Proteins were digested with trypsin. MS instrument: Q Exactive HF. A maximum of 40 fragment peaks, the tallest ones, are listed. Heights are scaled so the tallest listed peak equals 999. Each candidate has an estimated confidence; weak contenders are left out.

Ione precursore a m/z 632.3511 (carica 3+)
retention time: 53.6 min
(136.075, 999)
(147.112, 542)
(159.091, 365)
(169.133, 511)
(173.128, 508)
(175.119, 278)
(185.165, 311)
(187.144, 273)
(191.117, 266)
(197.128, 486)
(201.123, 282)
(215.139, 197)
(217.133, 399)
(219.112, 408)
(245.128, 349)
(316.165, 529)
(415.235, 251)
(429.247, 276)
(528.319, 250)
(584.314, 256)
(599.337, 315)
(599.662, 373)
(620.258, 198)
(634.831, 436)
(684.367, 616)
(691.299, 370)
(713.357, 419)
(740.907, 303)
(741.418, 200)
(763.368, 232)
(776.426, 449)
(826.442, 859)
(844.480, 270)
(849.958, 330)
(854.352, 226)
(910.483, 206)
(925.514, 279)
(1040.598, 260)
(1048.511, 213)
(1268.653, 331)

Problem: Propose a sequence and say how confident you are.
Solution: {"VPFAIVGANTVIEHDGKK": "99%"}

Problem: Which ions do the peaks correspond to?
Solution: 147.11 = y1; 584.31 = y5; 713.36 = y6; 826.44 = y7; 925.51 = y8; 1268.65 = y12; 634.83 = y12++; 684.37 = y13++; 740.91 = y14++; 776.43 = y15++; 849.96 = y16++; 197.13 = b2; 415.24 = b4; 528.32 = b5; 429.25 = y4-H2O; 169.13 = a2; 173.13 = TV-CO internal; 191.12 = FA-CO internal; 201.12 = TV internal; 217.13 = PF-CO internal; 219.11 = FA internal; 245.13 = PF internal; 316.17 = PFA internal